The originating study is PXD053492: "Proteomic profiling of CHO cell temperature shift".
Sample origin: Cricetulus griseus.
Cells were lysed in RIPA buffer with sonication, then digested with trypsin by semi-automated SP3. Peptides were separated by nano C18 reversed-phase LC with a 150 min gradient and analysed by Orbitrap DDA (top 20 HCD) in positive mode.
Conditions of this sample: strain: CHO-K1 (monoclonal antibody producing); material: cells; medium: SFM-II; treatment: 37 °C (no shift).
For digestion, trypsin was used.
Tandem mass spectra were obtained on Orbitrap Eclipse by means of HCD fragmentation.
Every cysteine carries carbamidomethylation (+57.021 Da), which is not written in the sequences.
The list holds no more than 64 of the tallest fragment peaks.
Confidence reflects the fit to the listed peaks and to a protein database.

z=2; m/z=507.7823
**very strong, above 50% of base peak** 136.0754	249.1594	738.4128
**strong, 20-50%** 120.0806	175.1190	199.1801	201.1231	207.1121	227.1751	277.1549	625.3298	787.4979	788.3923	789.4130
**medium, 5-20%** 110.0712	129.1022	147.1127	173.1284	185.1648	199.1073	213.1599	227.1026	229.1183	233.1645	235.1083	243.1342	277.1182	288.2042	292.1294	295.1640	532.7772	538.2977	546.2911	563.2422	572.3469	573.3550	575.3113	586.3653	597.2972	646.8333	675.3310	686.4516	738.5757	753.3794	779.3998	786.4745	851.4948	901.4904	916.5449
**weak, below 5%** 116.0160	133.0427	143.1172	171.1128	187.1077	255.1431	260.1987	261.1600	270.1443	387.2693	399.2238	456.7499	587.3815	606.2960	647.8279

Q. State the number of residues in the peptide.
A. 8 amino acid residues.

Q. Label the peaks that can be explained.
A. 738.4128 = y6 | 249.1594 = a2 | 136.0754 = immonium Y | 277.1549 = b2 | 625.3298 = y5 | 175.1190 = y1 | 288.2042 = y2 | 546.2911 = b5-18 | 538.2977 = y4 | 851.4948 = y7

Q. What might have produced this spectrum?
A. YILSSYLR (almost certain)

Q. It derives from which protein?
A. DNA replication complex GINS protein SLD5 (I79_010104, G3HHI5), residues 239 to 246 (not unique: other genes encoding it, 1).